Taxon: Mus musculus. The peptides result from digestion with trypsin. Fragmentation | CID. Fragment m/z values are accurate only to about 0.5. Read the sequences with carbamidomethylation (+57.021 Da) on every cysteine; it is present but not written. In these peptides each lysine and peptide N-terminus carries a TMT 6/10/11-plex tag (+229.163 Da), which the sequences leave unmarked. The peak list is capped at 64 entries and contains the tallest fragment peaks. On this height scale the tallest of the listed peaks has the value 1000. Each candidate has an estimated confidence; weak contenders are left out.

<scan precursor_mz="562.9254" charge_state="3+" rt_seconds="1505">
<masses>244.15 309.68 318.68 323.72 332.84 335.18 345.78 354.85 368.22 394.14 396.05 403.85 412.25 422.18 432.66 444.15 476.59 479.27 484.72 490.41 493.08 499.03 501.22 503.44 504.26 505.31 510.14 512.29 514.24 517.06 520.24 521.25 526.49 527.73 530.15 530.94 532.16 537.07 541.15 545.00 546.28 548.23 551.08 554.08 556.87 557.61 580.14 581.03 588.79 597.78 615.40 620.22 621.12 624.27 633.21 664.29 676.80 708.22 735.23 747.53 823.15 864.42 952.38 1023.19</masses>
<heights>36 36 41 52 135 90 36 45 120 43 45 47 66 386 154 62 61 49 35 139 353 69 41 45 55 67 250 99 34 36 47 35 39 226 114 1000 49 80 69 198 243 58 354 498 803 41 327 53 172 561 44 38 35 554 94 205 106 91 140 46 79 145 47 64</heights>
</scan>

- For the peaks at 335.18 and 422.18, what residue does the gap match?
  The difference is 87.00, which corresponds to serine (S), residue mass 87.03.

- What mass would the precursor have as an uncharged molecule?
  1685.754 Da [(m/z − 1.00728) × 3].

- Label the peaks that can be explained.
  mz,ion
335.18,y2+ +CR
422.18,y3+ +S
493.08,y4+ +A
580.14,y5+ +S
708.22,y6+ +Q
354.85,y6++
823.15,y7+ +D
412.25,y7++
952.38,y8+ +E
476.59,y8++
512.29,y9++ +A
664.29,b4+
332.84,b4++
735.23,b5+ +A
368.22,b5++
864.42,b6+ +E
432.66,b6++
490.41,b7++ +D
554.08,b8++ +Q
597.78,b9++ +S
633.21,b10++ +A
588.79,b9-H2O++
624.27,b10-H2O++
676.80,b11++ or y12-H2O++
556.87,precursor-H2O+++
581.03,y5+ isotope

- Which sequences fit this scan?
  SM[Oxidation]TVAEDQSASCR [very high]